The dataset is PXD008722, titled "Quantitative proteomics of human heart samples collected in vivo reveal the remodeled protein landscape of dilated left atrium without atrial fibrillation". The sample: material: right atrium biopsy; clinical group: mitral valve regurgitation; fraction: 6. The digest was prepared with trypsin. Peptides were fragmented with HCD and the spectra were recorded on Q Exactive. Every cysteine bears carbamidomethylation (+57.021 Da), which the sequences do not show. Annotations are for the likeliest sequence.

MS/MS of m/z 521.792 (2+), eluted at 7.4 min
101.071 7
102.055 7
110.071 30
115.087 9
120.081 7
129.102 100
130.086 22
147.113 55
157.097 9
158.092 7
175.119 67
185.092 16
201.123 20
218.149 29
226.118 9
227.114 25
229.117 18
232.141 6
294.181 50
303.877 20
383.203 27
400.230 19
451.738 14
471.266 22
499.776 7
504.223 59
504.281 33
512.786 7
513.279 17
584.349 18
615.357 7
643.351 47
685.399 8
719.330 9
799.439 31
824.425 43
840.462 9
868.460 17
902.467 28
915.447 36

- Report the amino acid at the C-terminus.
  That is arginine (R).

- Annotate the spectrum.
  101.071 [Q immonium], 158.092 [y1-NH3], 175.119 [y1], 227.114 [b2-NH3], 383.203 [y3-NH3], 400.230 [y3], 471.266 [y4], 512.786 [precursor-H2O++], 513.279 [precursor-NH3++], 584.349 [y5], 615.357 [a6], 643.351 [b6], 685.399 [y6], 799.439 [y7], 840.462 [a8], 868.460 [b8]

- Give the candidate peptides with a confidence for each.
  SRNTLAPQR
Match confidence: 0.99

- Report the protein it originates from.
  Sorting nexin-21 (SNX21, Q969T3), residues 122 to 130.

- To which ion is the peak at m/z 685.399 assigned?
  m/z 685.399 is identified as y6, representing the last 6 residues (TLAPQR), charge 1+.